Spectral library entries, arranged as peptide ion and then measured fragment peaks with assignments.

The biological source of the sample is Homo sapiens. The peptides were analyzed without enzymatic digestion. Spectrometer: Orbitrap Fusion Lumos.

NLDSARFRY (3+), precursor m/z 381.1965
110.024 16
113.108 16
120.081 17 immonium F
122.082 12
131.082 10
136.076 32 immonium Y
141.103 71
155.118 39
166.087 57
175.072 18 internal-DS-CO
178.151 38
182.082 17 y1
183.113 61
200.140 125 a2
201.124 10
203.067 15 internal-DS
281.114 12
308.125 14
309.109 17
346.846 25
391.210 12 y6-H2O(2+)
391.702 11 y6-NH3(2+)
440.211 14
442.723 12
451.729 11
458.231 26
485.252 64 y3
514.773 10
549.327 22
618.349 21
624.327 50 y4-NH3
636.359 280
641.353 47 y4
695.365 72 y5-NH3
712.391 139 y5
733.376 57
734.361 35
739.354 44
751.387 476
782.397 53 y6-NH3
799.423 777 y6
864.471 134
874.455 171
896.440 103 y7-H2O
897.424 29 y7-NH3
914.450 999 y7
924.435 44
944.461 105
994.441 36
1019.508 72
1020.493 17
1027.534 225 y8
1037.519 781
1065.514 80
1107.525 360
Conf.: 0.99

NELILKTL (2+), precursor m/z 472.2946
102.055 76 immonium E
104.071 57
120.081 133
129.103 694
132.102 71 y1
151.984 404
161.039 75
171.077 104
178.153 94
184.074 57
185.056 59
189.088 393
199.072 164
199.181 82
204.066 229
206.031 222
215.140 58 y2-H2O
216.099 496 a2
217.083 280
226.083 221 b2-H2O
227.176 157
233.150 145 y2
242.187 439
244.094 785 b2
252.037 60
260.198 106
269.063 999
273.088 75
279.081 100
295.130 65
298.141 60
301.119 321
305.060 174
335.107 87
336.070 97
340.151 57 b3-NH3
340.261 94 internal-LIL
343.235 113 y3-H2O
347.230 113
351.102 191
353.118 227
354.080 63
355.272 106 internal-ILK
357.178 524 b3
361.246 505 y3
365.146 120
393.095 95
431.262 136
436.271 63
454.112 946
456.320 269 y4-H2O
468.356 73 internal-LILK
470.263 106 b4
474.330 525 y4
494.299 105
569.404 281 y5-H2O
581.332 271
587.415 520 y5
700.500 571 y6
728.401 516
812.491 72 b7
839.526 355
907.558 138
909.533 145
Conf.: 0.99

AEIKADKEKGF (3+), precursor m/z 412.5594
102.055 134 immonium E
104.071 75
110.072 185
116.071 32
120.081 214 immonium F
122.082 245
129.103 749
136.076 42
155.082 104
162.999 37
166.087 61 y1
169.123 38
173.093 375 a2
178.151 60
197.129 46
201.088 208 b2
215.140 86
223.109 64 y2
240.135 92
242.187 50 internal-IK
264.160 97
274.936 36
290.197 54
291.201 214
292.155 118
304.675 31 y5(2+)
310.166 101
315.168 46 internal-KAD
317.993 40
318.985 47
334.939 48
339.245 50
350.704 29
351.204 111 y3
394.156 41
395.219 208
397.707 29 y7(2+)
426.200 31
443.263 41 internal-KADK
444.210 66 internal-ADKE
480.247 81 y4
535.218 72
554.295 32
572.306 116
608.343 91 y5
629.328 65
647.338 29
700.401 43
723.370 119 y6
757.425 52
794.407 636 y7
905.476 119 y8-NH3
922.503 999 y8
963.531 38
981.539 46
999.551 91
1035.587 619 y9
1088.599 61
1122.448 45
1128.606 39
1146.619 638 y10-H2O
1164.630 220 y10
1216.639 108
1235.663 81 parent
Conf.: 0.99

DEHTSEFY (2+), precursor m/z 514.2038
106.050 64
110.072 262 immonium H
116.071 123
120.081 758 immonium F
129.103 999
136.076 450 immonium Y
160.608 93
165.055 374
171.114 89
178.154 248
182.082 914 y1
183.150 69
184.074 58
187.145 173
199.109 58
200.140 64
215.140 62
217.083 67 a2
226.156 72
237.136 60
329.151 125 y2
382.138 182 b3
483.186 272 b4
496.292 85
516.909 72
518.612 71
544.661 107
552.208 106 b5-H2O
570.219 92 b5
574.010 111
602.857 135
604.359 86
613.998 96
623.371 99
642.377 100
671.266 89 a6
681.252 577 b6-H2O
685.367 219
691.127 89
697.694 79
699.263 883 b6
700.126 87
700.411 129
707.709 85
719.002 62
724.433 83
754.452 64
793.229 62
798.452 247
805.980 79
814.411 227
818.337 194 a7
828.322 178 b7-H2O
833.491 89
846.332 536 b7
911.539 65
912.483 109
927.485 109
1026.553 346
1027.642 321
1204.211 184
1219.715 213
1255.746 195
1573.922 113
Conf.: 0.99